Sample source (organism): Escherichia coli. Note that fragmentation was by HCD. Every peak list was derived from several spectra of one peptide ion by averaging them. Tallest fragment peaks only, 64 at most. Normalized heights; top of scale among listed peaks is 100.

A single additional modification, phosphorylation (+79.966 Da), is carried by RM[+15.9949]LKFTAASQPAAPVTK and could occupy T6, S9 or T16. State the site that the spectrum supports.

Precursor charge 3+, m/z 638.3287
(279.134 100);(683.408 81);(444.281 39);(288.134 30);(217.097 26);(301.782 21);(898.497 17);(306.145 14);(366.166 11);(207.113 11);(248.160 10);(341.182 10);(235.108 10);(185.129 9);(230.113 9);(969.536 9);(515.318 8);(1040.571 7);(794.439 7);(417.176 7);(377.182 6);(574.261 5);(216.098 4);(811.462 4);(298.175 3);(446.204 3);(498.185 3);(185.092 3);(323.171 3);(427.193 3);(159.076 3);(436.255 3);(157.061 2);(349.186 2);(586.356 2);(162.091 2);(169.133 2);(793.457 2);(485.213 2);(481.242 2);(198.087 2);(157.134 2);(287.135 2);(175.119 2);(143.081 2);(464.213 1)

With the modification on T6 there is a fit to y9 at 898.497, y10 at 969.536 and y11 at 1040.571; with it on S9 there is not. Agreement with y4 at 444.281, y7 at 683.408 and y9 at 898.497 is found for T6 but not for T16. T6 is the site: RM[+15.9949]LKFT[+79.9663]AASQPAAPVTK.

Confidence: 0.99
Peak identities:
230.113	AAS internal
248.160	y2
287.135	ASQ internal
298.175	PVT internal
436.255	PAAPV internal
444.281	y4
464.213	b7-NH3²⁺
515.318	y5
586.356	y6
683.408	y7
793.457	y8-H2O
794.439	y8-NH3
811.462	y8
898.497	y9
969.536	y10
1040.571	y11